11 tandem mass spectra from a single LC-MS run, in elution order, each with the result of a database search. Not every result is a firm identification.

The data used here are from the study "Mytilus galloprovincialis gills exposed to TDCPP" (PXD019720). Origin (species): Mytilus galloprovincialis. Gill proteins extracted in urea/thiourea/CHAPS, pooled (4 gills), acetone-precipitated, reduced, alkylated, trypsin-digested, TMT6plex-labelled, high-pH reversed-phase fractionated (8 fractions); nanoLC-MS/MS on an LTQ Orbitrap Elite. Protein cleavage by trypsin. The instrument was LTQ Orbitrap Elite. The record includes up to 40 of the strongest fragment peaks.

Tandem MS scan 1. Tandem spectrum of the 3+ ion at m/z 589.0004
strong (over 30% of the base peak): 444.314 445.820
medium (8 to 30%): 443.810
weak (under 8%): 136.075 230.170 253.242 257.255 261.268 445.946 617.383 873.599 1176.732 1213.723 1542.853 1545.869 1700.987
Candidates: {"(tmt)-QLK(tmt)EQQMVM(ox)R": "30%", "(tmt)-QLK(tmt)EQQM(ox)VMR": "30%"}
The peaks do not settle the modification site.
Ion assignments for the leading candidate: 230.17 tag ion; 1213.72 b6

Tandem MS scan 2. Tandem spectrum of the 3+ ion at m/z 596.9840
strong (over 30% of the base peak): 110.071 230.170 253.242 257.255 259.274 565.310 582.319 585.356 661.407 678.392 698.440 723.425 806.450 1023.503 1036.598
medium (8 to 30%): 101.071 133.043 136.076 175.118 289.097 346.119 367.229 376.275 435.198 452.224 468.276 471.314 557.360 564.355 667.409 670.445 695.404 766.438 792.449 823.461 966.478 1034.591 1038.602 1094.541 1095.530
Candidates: {"(tmt)-HTNLAGC(cam)QIINYR": "99%"}
PTMs: a TMT 6/10/11-plex tag on the N-terminus and carbamidomethylation on C7
Monoisotopic mass: 1787.9304 Da
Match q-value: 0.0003
Protein: Clathrin heavy chain (MGAL_10B026917, A0A8B6GYC9)
Location: 145-157
Ion assignments: 101.07 Imm-Q; 110.07 Imm-H; 133.04 Imm-C(cam); 136.08 Imm-Y; 175.12 y1; 230.17 tag ion; 289.10 int(AGC(cam)); 346.12 int(GC(cam)Q); 367.23 b1; 435.20 y3-NH3; 452.22 y3; 468.28 b2; 565.31 y4; 582.32 b3; 667.41 a4; 678.39 y5; 695.40 b4; 766.44 b5; 806.45 y6; 823.46 b6; 966.48 y7; 1023.50 y8; 1094.54 y9
Apparently also in the isolation window: (tmt)-AIGNIHYQPSTK(tmt) (3+, m/z 596.35): 376.28 y1; 471.31 b3; 564.36 y3; 585.36 b4; 661.41 y4; 698.44 b5

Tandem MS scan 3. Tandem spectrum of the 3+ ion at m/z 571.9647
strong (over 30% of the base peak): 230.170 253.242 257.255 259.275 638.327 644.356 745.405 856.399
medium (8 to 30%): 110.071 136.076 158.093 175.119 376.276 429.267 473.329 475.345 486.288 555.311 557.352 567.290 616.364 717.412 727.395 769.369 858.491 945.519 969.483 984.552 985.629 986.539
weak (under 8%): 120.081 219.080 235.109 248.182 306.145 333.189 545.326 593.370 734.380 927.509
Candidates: {"(tmt)-AGAGSATLSMAYAASR": "99%"}
PTMs: a TMT 6/10/11-plex tag on the N-terminus
Monoisotopic mass: 1712.8719 Da
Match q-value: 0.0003
Protein: Malate dehydrogenase (MGAL_10B042068, A0A8B6C2Y2)
Location: 246-261
Ion assignments: 136.08 Imm-Y; 158.09 y1-NH3; 175.12 y1; 219.08 int(SM); 230.17 tag ion; 235.11 int(AY); 306.15 int(AYA); 333.19 y3; 429.27 b3; 486.29 b4; 555.31 b5-H2O; 567.29 y5; 616.36 a6; 638.33 y6; 644.36 b6; 717.41 a7; 727.40 b7-H2O; 745.41 b7; 769.37 y7; 856.40 y8; 858.49 b8; 927.51 b9-H2O; 945.52 b9; 969.48 y9

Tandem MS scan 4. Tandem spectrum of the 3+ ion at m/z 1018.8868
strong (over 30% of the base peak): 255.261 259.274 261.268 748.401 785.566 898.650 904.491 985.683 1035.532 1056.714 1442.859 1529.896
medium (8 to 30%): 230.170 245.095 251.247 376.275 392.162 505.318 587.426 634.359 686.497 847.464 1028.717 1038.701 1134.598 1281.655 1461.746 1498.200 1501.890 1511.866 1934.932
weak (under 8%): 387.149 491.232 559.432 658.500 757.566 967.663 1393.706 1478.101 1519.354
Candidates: {"(tmt)-K(tmt)VVISAPSSDSPM(ox)FVMGVNEEK(tmt)": "99%"}
PTMs: a TMT 6/10/11-plex tag on the N-terminus, a TMT 6/10/11-plex tag on K1, oxidation on M13 and a TMT 6/10/11-plex tag on K22
Monoisotopic mass: 3053.6386 Da
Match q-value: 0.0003
Protein: Glyceraldehyde-3-phosphate dehydrogenase (MGAL_10B004219, A0A8B6DZ81)
Location: 116-137
Ion assignments: 230.17 tag ion; 245.10 int(PM(ox)); 376.28 y1; 387.15 int(PSSD); 392.16 int(PM(ox)F); 491.23 int(PM(ox)FV); 505.32 y2; 559.43 a1; 587.43 b1; 634.36 y3; 658.50 a2; 686.50 b2; 748.40 y4; 757.57 a3; 785.57 b3; 847.46 y5; 898.65 b4; 904.49 y6; 967.66 b5-H2O; 985.68 b5; 1028.72 a6; 1035.53 y7; 1038.70 b6-H2O; 1056.71 b6; 1134.60 y8; 1281.66 y9; 1442.86 b10; 1501.89 a11; 1511.87 b11-H2O; 1529.90 b11; 1934.93 y16-CH4SO

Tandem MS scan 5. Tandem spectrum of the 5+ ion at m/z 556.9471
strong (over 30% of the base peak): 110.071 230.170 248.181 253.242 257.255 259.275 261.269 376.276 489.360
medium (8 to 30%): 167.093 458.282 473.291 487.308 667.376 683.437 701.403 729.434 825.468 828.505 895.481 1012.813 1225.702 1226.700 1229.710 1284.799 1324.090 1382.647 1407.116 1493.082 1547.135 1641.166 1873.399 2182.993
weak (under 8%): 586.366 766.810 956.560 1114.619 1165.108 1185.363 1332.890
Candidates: {"(tmt)-DLK(tmt)LENLLLDK(tmt)DGHIK(tmt)": "90%"}
PTMs: a TMT 6/10/11-plex tag on the N-terminus, a TMT 6/10/11-plex tag on K3, a TMT 6/10/11-plex tag on K11 and a TMT 6/10/11-plex tag on K16
Monoisotopic mass: 2779.6983 Da
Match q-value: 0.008
Protein: RAC serine/threonine-protein kinase (MGAL_10B008663, A0A8B6CMV6)
Location: 260-275
Ion assignments: 110.07 Imm-H; 230.17 tag ion; 376.28 y1; 458.28 b2; 489.36 y2; 586.37 b6++; 667.38 int(K(tmt)DGH); 683.44 y4; 701.40 int(LDK(tmt)D); 1284.80 b7

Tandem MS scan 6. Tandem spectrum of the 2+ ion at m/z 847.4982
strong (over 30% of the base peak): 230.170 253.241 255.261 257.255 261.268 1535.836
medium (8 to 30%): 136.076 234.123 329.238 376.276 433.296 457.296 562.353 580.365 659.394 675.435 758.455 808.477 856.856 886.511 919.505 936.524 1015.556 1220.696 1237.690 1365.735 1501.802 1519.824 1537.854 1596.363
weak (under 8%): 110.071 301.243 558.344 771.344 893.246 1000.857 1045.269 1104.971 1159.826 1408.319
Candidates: {"(tmt)-VQTTVQEVFGK(tmt)": "99%"}
PTMs: a TMT 6/10/11-plex tag on the N-terminus and a TMT 6/10/11-plex tag on K11
Monoisotopic mass: 1692.9816 Da
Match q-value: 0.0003
Protein: Molecular chaperone DnaK (MGAL_10B029984, A0A8B6FW92)
Location: 393-403
Ion assignments: 230.17 tag ion; 301.24 a1; 329.24 b1; 376.28 y1; 433.30 y2; 457.30 b2; 558.34 b3; 562.35 y3-H2O; 580.37 y3; 659.39 b4; 758.46 b5; 808.48 y5; 886.51 b6; 919.51 y6-NH3; 936.52 y6; 1015.56 b7; 1237.69 y9; 1365.74 y10

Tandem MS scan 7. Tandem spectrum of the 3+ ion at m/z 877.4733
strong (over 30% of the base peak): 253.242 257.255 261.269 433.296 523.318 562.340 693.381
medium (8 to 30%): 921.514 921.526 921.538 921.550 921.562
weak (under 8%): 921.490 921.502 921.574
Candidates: {"(tmt)-GHVIGIDLGTTNSC(cam)VAIMEGK(tmt)": "90%"}
PTMs: a TMT 6/10/11-plex tag on the N-terminus, carbamidomethylation on C14 and a TMT 6/10/11-plex tag on K21
Monoisotopic mass: 2629.3973 Da
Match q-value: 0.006
Protein: Molecular chaperone DnaK (MGAL_10B029984, A0A8B6FW92)
Location: 51-71
Ion assignments: 433.30 y2; 523.32 b3; 562.34 y3; 693.38 y4; 921.54 b7

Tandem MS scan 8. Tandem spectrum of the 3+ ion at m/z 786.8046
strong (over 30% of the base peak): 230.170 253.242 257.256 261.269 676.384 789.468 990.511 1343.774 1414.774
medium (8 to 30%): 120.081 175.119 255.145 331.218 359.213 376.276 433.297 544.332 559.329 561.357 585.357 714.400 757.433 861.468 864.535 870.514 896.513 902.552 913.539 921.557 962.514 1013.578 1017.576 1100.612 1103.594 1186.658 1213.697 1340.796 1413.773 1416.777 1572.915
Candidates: {"(tmt)-K(tmt)YNGPPLDILIDQGK(tmt)": "99%"}
PTMs: a TMT 6/10/11-plex tag on the N-terminus, a TMT 6/10/11-plex tag on K1 and a TMT 6/10/11-plex tag on K15
Monoisotopic mass: 2357.3927 Da
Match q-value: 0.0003
Protein: S-formylglutathione hydrolase (MGAL_10B010033, A0A8B6ED11)
Location: 61-75
Ion assignments: 230.17 tag ion; 376.28 y1; 433.30 y2; 544.33 y3-NH3; 561.36 y3; 676.38 y4; 789.47 y5; 864.54 b3; 902.55 y6; 921.56 b4; 1340.80 y10; 1343.77 b8

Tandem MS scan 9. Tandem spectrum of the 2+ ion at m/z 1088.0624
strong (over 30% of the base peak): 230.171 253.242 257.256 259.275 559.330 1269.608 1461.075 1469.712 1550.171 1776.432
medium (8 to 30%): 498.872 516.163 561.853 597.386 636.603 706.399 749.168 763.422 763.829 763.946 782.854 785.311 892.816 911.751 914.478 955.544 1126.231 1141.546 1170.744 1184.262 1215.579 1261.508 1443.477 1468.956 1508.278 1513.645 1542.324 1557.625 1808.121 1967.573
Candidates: {"(tmt)-LTDFGFC(cam)AQLSGDSAK(tmt)": "90%"}
PTMs: a TMT 6/10/11-plex tag on the N-terminus, carbamidomethylation on C7 and a TMT 6/10/11-plex tag on K16
Monoisotopic mass: 2174.1084 Da
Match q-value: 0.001
Protein: non-specific serine/threonine protein kinase (MGAL_10B094102, A0A8B6HFZ0)
Location: 348-363
Ion assignments: 230.17 tag ion; 559.33 b3; 706.40 b4; 763.42 b5; 1141.55 b8; 1269.61 b9; 1469.71 b11

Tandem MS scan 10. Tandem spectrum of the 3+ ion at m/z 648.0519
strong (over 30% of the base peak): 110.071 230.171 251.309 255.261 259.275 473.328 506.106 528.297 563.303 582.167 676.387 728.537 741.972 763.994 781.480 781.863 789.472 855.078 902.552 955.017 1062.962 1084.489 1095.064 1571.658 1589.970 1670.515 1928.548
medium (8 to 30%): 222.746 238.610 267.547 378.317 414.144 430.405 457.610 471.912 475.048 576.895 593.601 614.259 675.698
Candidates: {"(tmt)-AFDLIIQNPDLPK(tmt)": "90%"}
PTMs: a TMT 6/10/11-plex tag on the N-terminus and a TMT 6/10/11-plex tag on K13
Monoisotopic mass: 1941.1341 Da
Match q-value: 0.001
Protein: Glycine C-acetyltransferase (MGAL_10B034623, A0A8B6GJF2)
Location: 315-327
Ion assignments: 230.17 tag ion; 473.33 y2; 563.30 b3; 676.39 b4; 789.47 b5; 902.55 b6

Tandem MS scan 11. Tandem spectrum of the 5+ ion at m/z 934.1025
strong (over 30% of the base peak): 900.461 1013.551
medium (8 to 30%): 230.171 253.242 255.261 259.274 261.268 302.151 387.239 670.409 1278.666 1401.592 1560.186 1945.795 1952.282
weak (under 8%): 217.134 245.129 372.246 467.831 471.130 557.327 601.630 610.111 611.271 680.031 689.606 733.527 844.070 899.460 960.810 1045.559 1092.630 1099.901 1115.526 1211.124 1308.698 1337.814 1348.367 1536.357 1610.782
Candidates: {"(tmt)-AAQGIDDIPFGITSNTDIFK(tmt)EYEMESDGVALFK(tmt)K(tmt)": "60%"}
Ion assignments: 230.17 tag ion; 302.15 int(PFG); 372.25 b2; 557.33 b4; 670.41 b5; 733.53 y2; 900.46 b7; 1013.55 b8